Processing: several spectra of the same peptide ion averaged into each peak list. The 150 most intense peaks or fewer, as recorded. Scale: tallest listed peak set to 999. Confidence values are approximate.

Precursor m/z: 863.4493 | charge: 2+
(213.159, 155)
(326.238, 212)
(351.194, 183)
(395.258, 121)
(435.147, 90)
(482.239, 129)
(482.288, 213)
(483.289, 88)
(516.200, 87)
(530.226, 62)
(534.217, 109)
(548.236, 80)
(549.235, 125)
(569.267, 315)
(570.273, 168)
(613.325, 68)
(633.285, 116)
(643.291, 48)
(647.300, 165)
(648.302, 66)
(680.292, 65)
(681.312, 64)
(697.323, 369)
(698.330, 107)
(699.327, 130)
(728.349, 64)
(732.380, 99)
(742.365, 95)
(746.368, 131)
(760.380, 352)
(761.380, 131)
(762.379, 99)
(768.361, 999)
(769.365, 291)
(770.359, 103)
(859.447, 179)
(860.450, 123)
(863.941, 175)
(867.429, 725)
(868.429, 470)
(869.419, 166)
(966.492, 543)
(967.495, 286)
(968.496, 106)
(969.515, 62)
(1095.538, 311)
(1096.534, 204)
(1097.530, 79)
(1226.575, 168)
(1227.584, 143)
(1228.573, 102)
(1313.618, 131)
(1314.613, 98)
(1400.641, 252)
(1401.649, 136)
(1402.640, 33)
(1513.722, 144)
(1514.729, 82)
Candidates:
#1 VILSSMEVVAQSMGFK (confidence 0.99)
Mods: none | Monoisotopic mass: 1724.8841 Da | Intensity explained: 86% | Cleavages seen: 12 of 15
Peaks accounted for: 213.159 b2, 326.238 b3, 351.194 y3, 395.258 b4-H2O, 435.147 int(SSME), 482.239 y4, 482.288 b5-H2O, 483.289 b5-H2O 13C, 569.267 y5, 570.273 y5 13C, 613.325 b6-H2O, 680.292 y6-NH3, 697.323 y6, 698.330 y6 13C, 732.380 a7, 742.365 b7-H2O, 760.380 b7, 761.380 b7 13C, 762.379 b7 13C2, 768.361 y7, 769.365 y7 13C, 770.359 y7 13C2, 859.447 b8, 860.450 b8 13C, 867.429 y8, 868.429 y8 13C, 869.419 y8 13C2, 966.492 y9, 967.495 y9 13C, 968.496 y9 13C2, 969.515 y9 13C3, 1095.538 y10, 1096.534 y10 13C, 1097.530 y10 13C2, 1226.575 y11, 1227.584 y11 13C, 1228.573 y11 13C2, 1313.618 y12, 1314.613 y12 13C, 1400.641 y13, 1401.649 y13 13C, 1402.640 y13 13C2, 1513.722 y14, 1514.729 y14 13C

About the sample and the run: Source organism: Zea mays. Spectra were acquired by CID fragmentation.